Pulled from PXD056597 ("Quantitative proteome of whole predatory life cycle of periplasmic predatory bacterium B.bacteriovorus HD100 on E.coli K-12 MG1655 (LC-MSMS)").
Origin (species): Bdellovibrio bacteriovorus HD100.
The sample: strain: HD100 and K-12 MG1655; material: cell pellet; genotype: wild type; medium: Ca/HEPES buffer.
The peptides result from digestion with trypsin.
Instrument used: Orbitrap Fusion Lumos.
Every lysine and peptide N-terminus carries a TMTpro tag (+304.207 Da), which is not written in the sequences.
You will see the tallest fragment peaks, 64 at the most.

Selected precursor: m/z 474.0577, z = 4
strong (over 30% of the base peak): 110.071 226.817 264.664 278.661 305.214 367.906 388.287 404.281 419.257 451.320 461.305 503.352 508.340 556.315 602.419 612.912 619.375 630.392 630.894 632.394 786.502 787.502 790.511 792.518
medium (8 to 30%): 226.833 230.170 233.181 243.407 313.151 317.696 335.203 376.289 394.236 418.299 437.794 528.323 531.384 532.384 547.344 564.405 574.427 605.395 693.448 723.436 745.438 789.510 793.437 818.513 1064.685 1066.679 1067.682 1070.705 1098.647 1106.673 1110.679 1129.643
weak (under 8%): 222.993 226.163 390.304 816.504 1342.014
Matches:
* NHIKVELK, 99%
Mods: only the fixed ones
Theoretical neutral mass: 1892.2029 Da
Error: -0.6 ppm
Organism: Bdellovibrio bacteriovorus
Observed mass: 1892.202 Da
Residues whose order the peaks leave open: none
Fragment matches:
451.320  y1 +K
226.163  y1^2
564.405  y2 +L
693.448  y3 +E
792.518  y4 +V
612.912  y5^2 +K
419.257  b1 +N
556.315  b2 +H
278.661  b2^2
335.203  b3^2 +I
367.906  b4^3 +K
528.323  a2
110.071  imm H
305.214  cleaved tag